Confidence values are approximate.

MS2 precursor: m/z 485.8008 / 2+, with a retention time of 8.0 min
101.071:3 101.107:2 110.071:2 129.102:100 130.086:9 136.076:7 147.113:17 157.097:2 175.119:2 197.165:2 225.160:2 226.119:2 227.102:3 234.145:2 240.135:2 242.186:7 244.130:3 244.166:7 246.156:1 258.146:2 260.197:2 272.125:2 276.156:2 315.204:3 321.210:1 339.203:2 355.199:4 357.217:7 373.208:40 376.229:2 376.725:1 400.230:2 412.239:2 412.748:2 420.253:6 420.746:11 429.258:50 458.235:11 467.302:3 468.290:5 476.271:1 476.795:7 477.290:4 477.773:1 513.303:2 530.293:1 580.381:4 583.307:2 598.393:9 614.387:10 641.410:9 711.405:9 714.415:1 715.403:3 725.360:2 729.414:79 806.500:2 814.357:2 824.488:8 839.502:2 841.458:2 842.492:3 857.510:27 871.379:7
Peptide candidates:
- IKDKLPEK [near certain]
Mass error: +1.2 ppm
Matched intensity: 81%
Backbone bonds with an ion: 6 of 7
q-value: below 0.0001
Organism: Cellulophaga lytica
Peaks accounted for: 101.11 [Imm-K] | 129.10 [y1-H2O] | 130.09 [y1-NH3] | 147.11 [y1] | 225.16 [b2-NH3] | 227.10 [PE internal] | 242.19 [b2] | 244.13 [KD internal] | 258.15 [y2-H2O] | 276.16 [y2] | 339.20 [b3-H2O] | 355.20 [y3-H2O] | 357.22 [b3] | 373.21 [y3] | 412.75 [b7 2+] | 420.25 [y7-H2O 2+] | 420.75 [y7-NH3 2+] | 429.26 [y7 2+] | 467.30 [b4-H2O] | 476.80 [precursor-H2O 2+] | 477.29 [precursor-NH3 2+] | 580.38 [b5-H2O] | 598.39 [b5] | 614.39 [y5] | 711.41 [y6-H2O] | 729.41 [y6] | 824.49 [b7] | 839.50 [y7-H2O] | 857.51 [y7]

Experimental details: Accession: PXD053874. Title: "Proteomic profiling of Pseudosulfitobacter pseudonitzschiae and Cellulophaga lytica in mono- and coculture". Species listed for the study: Cellulophaga lytica and Pseudosulfitobacter pseudonitzschiae. The proteins had been digested by trypsin. Setup: Orbitrap Exploris 480, HCD.